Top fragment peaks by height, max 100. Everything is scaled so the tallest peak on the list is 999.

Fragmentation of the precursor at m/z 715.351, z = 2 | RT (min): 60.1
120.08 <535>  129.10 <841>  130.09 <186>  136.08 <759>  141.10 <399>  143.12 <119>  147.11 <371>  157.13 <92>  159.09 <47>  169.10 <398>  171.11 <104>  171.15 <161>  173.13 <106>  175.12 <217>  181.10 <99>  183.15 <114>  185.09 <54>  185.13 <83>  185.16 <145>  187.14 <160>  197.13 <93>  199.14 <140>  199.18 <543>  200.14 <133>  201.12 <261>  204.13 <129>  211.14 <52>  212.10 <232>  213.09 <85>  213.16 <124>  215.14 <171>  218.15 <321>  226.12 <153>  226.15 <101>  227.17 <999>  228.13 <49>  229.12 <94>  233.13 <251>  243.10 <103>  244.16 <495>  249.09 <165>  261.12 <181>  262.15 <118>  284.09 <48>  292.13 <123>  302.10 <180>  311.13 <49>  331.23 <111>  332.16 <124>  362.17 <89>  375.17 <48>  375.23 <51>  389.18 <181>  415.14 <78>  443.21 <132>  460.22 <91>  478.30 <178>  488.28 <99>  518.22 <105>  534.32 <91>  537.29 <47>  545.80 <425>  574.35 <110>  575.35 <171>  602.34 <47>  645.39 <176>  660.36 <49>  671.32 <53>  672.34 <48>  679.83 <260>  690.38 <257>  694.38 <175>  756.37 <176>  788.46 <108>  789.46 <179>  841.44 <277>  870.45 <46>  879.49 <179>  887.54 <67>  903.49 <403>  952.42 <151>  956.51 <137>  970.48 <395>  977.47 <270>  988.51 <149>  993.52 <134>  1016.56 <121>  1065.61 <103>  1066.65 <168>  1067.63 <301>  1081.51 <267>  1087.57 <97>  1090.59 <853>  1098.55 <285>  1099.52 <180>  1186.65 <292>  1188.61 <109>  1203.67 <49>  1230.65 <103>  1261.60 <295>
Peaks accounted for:
129.10: y1-H2O
136.08: Y immonium
120.08: F immonium
141.10: a2
169.10: b2
970.48: y8
147.11: y1
218.15: y2
1261.60: y10
1098.55: y9
841.44: y7
1081.51: y9-NH3
201.12: y2-NH3
679.83: y11++
130.09: y1-NH3
389.18: internal PYQ
478.30: y4
694.38: y6
200.14: y2-H2O
332.16: b3
331.23: y3
518.22: internal PYQE
460.22: b4
671.32: y11-NH3++
Suggested sequence: APYQEFTDFLAK
Confidence: 99%
Elemental formula: C68H96N14O20 | Residues whose order the peaks leave open: T7-D8

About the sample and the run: Proteolysis: trypsin. These are HCD spectra.